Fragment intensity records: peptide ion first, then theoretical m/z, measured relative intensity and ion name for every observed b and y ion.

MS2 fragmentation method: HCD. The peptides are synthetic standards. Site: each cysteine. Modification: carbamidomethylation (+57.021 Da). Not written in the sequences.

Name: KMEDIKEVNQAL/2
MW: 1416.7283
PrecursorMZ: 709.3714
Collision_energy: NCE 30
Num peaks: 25
132.10 21 y1
203.14 24 y2
260.14 30 b2
331.20 16 y3
389.19 35 b3
437.72 4 b7^2+
445.24 14 y4
487.25 11 b8^2+
504.21 57 b4
544.28 28 b9^2+
579.80 13 y10^2+
608.31 66 b10^2+
617.30 100 b5
643.82 86 b11^2+
673.35 5 y6
745.39 26 b6
801.45 32 y7
874.43 26 b7
914.53 27 y8
973.50 52 b8
1029.56 17 y9
1087.55 32 b9
1158.60 41 y10
1215.60 7 b10
1289.64 23 y11

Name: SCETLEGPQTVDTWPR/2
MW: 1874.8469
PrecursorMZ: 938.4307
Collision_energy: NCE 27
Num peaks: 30
175.12 2 y1
248.07 16 b2
272.17 23 y2
377.11 12 b3
458.25 7 y3
478.16 18 b4
550.28 1 y9^2+
559.30 14 y4
578.79 1 y10^2+
591.24 9 b5
643.31 1 y11^2+
674.33 20 y5
699.85 2 y12^2+
720.29 10 b6
750.38 1 y13^2+
773.39 8 y6
777.31 5 b7
814.90 1 y14^2+
874.44 10 y7
894.91 1 y15^2+
1099.55 42 y9
1103.47 1 b10
1156.57 100 y10
1202.54 1 b11
1285.62 51 y11
1398.70 16 y12
1418.61 1 b13
1499.75 9 y13
1604.69 1 b14
1628.79 4 y14

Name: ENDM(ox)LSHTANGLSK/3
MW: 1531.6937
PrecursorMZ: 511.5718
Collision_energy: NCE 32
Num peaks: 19
147.11 45 y1
234.14 94 y2
244.09 4 b2
345.69 5 y7^2+
347.23 5 y3
404.25 26 y4
414.22 61 y8^2+
457.74 100 y9^2+
514.28 76 y10^2+
518.29 45 y5
587.80 50 y11^2+
589.33 63 y6
645.31 84 y12^2+
650.29 15 b12^2+
690.38 92 y7
702.33 21 y13^2+
827.44 26 y8
914.47 36 y9
1027.55 8 y10

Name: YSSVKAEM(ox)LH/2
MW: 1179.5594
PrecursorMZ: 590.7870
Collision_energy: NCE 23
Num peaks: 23
156.08 100 y1
251.10 16 b2
269.16 15 y2
338.13 5 b3
372.69 4 y6^2+
416.20 12 y3
422.22 9 y7^2+
437.20 8 b4
456.71 3 b8^2+
465.74 66 y8^2+
509.26 44 y9^2+
513.25 4 b9^2+
545.24 13 y4
565.30 9 b5
616.28 48 y5
636.34 7 b6
744.37 47 y6
765.38 8 b7
843.44 12 y7
912.41 16 b8
930.47 21 y8
1017.50 5 y9
1025.50 76 b9

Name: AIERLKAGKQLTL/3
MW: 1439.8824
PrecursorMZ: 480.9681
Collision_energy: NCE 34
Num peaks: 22
132.10 88 y1
185.13 47 b2
233.15 68 y2
356.23 5 b6^2+
391.75 27 b7^2+
420.26 5 b8^2+
470.27 28 b4
484.31 39 b9^2+
548.34 55 b10^2+
564.37 14 y10^2+
583.36 21 b5
602.39 7 y5
604.88 56 b11^2+
628.89 100 y11^2+
655.40 44 b12^2+
659.41 15 y6
685.43 36 y12^2+
711.45 36 b6
730.45 23 y7
782.49 9 b7
839.51 6 b8
967.60 11 b9

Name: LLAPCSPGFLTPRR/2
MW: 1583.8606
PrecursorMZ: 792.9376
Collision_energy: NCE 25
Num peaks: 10
175.12 21 y1
227.18 16 b2
298.21 8 b3
515.79 7 y9^2+
644.33 100 y11^2+
679.85 43 y12^2+
736.40 9 y13^2+
943.55 9 y8
1287.66 11 y11
1410.76 15 b13

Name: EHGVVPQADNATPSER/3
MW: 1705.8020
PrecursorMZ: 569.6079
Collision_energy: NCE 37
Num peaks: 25
175.12 21 y1
244.63 16 y4^2+
267.11 29 b2
295.15 3 y5^2+
304.16 2 y2
310.16 5 b6^2+
324.13 22 b3
374.19 1 b7^2+
391.19 11 y3
409.71 2 b8^2+
423.20 43 b4
488.25 100 y4
522.27 95 b5
524.25 2 b10^2+
589.29 39 y5
593.28 3 y11^2+
619.32 8 b6
660.33 28 y6
747.38 10 b7
774.37 30 y7
818.42 3 b8
889.40 19 y8
933.44 1 b9
960.44 21 y9
1088.50 2 y10

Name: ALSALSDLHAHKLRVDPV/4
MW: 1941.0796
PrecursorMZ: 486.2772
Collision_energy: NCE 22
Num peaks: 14
118.09 17 y1
185.13 18 b2
215.14 34 y2
272.16 6 b3
428.92 7 y11^3+
496.28 3 y13^3+
533.97 25 y14^3+
557.65 8 y15^3+
586.66 100 y16^3+
609.01 3 b17^3+
624.35 6 y17^3+
743.91 16 y13^2+
757.43 4 b14^2+
800.45 15 y14^2+

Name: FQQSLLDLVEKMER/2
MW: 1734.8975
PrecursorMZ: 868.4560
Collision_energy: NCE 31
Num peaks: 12
175.12 23 y1
276.13 75 b2
435.20 17 y3
563.30 24 y4
730.89 50 y12^2+
791.41 25 y6
904.49 52 y7
1019.52 88 y8
1132.60 100 y9
1245.69 26 y10
1332.72 85 y11
1460.78 26 y12